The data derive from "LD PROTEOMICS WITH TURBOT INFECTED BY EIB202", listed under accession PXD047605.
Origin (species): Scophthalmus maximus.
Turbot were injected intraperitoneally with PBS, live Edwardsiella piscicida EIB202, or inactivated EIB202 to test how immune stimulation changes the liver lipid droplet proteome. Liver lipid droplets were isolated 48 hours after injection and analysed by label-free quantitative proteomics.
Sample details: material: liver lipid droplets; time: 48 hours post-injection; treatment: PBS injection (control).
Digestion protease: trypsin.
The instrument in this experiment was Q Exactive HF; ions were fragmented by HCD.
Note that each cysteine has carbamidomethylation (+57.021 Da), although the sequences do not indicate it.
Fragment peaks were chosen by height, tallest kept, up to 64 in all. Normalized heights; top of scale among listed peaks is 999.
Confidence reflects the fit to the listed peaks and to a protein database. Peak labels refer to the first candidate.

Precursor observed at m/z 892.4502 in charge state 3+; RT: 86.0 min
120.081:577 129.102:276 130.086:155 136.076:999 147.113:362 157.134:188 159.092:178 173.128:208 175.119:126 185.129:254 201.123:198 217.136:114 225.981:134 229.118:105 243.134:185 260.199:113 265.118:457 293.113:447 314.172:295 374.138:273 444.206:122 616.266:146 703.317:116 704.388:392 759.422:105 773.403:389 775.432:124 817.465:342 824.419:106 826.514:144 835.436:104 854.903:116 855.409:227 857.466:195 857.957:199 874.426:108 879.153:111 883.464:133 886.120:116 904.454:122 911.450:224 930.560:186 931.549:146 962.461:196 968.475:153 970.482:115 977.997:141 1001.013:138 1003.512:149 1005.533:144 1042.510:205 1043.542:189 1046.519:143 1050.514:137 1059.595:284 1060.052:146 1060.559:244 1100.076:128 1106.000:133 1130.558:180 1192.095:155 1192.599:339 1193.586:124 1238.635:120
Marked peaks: y1 = 147.113 | y2 = 260.199 | y6 = 704.388 | y7 = 817.465 | y8 = 930.560 | y9 = 1059.595 | y13 2+ = 773.403 | y15 2+ = 857.466 | b2 = 185.129 | b3 = 314.172 | b9 = 962.461 | b11 = 1130.558 | y1-H2O = 129.102 | y1-NH3 = 130.086 | y19-H2O 2+ = 1042.510 | a2 = 157.134 | PEM[+15.9949] internal = 374.138 | PEM[+15.9949]LE internal = 616.266 | F immonium = 120.081
Sequence: ALELFSDDAPAPEM[+15.9949]LEILSEDILK
Est. probability: 0.90
PTMs: oxidation on M14; Chemical formula: C119H191N25O42S; Monoisotopic mass: 2674.3299 Da; Error: -0.4 ppm; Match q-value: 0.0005; Neutral mass: 2674.329 Da